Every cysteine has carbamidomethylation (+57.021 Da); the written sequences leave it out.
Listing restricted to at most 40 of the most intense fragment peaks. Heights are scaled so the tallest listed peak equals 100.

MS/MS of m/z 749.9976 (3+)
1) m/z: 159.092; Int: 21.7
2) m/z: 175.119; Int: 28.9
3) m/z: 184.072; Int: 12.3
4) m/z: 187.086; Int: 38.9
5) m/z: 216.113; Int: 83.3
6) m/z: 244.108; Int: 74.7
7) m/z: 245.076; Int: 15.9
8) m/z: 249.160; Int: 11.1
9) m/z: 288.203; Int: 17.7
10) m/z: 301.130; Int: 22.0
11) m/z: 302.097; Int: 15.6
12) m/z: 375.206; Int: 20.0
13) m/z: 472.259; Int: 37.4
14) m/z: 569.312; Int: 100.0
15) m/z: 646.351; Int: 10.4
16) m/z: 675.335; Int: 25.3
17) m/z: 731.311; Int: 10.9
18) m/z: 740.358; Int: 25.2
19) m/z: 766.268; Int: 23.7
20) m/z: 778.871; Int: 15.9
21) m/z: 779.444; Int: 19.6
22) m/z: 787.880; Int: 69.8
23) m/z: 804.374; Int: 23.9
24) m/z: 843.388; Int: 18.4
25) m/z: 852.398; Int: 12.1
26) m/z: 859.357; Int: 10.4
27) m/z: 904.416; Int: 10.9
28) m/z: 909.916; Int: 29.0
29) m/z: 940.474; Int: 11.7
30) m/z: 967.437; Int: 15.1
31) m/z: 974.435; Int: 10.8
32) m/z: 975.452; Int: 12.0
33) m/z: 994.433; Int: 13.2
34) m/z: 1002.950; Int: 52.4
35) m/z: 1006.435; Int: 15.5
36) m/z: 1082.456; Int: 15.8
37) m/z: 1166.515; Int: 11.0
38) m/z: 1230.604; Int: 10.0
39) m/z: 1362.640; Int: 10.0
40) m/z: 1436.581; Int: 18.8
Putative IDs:
#1 GWGEDEPDEESHTPLPPPMK - 0.90
Modifications: none
Formula: C98H142N24O35S
Mass error: -3.6 ppm
Protein's organism: Homo sapiens
Neutral mass: 2246.971 Da
Matched peaks:
mz,ion
159.09,W immonium
216.11,a2
244.11,b2
245.08,int. ED
301.13,b3
302.10,int. GED
375.21,y3
472.26,y4
569.31,y5
778.87,y14-H2O++
779.44,y7
787.88,y14++
843.39,y15-H2O++
852.40,y15++
909.92,y16++
974.44,y17++
994.43,y18-NH3++
1002.95,y18++
Looks chimeric with: FKGPGDTSNFDDYEEEEIR (3+, m/z 750.00): y1 175.12, y2 288.20, y5 675.34, y6 804.37, b9 904.42, y7 967.44, b11 1166.52

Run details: Organism of origin: Homo sapiens. Experimental condition: material: peripheral blood mononuclear cell nuclear extract; treatment: none (nuclear proteome); extract: nuclear extract, FASP digest; method: label-free, SAX fractionation; fraction: SAX pH 3. The sample was digested using trypsin. The fragmentation method was HCD.